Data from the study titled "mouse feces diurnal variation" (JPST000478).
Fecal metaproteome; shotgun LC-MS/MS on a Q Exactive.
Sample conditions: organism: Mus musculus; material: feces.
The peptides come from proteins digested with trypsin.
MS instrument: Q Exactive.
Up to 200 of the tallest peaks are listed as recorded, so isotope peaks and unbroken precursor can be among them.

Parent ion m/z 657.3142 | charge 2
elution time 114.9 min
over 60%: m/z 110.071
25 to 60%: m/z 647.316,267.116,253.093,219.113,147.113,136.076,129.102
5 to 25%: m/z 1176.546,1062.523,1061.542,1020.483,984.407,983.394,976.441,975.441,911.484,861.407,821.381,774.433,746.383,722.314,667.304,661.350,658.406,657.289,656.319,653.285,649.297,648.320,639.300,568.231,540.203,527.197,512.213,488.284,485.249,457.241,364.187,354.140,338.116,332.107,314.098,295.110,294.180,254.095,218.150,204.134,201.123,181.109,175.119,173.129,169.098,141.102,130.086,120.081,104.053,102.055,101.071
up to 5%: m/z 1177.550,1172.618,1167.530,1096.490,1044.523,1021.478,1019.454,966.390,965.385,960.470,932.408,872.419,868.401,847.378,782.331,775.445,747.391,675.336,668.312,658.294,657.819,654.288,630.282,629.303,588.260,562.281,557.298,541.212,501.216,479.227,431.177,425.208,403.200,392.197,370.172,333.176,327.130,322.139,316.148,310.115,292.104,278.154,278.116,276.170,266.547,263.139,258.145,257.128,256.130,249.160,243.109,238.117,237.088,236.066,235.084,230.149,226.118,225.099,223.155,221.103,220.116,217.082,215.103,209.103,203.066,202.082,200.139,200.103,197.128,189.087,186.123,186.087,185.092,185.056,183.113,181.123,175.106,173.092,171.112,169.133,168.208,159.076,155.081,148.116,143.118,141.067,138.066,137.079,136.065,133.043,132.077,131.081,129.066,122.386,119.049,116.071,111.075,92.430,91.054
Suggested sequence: HDTVDVPASNMK
Probability: 0.99
Mods: none | Formula: C54H88N16O20S | Intensity explained: 41% | Bonds covered: 10 of 11 | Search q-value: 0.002
Fragment matches:
imm M 104.053
imm H 110.071
imm H iso1 111.075
y1-H2O 129.102
y1-NH3 130.086
y1 147.113
y1 iso1 148.116
a2 225.099
b2-H2O 235.084
internal PAS-H2O 238.117
b2 253.093
b2 iso1 254.095
internal PAS 256.130
y2 278.154
internal DTV 316.148
b3 354.140
internal PASN 370.172
y3 392.197
internal DTVD 431.177
y4 479.227
b5 568.231
y6-H2O 629.303
y6-NH3 630.282
y6 647.316
y6 iso1 648.320
b6-H2O 649.297
b6 667.304
b6 iso1 668.312
y7 746.383
y7 iso1 747.391
y8 861.407
y9 960.470
b10-NH3 1019.454
y10 1061.542
y11 1176.546
y11 iso1 1177.550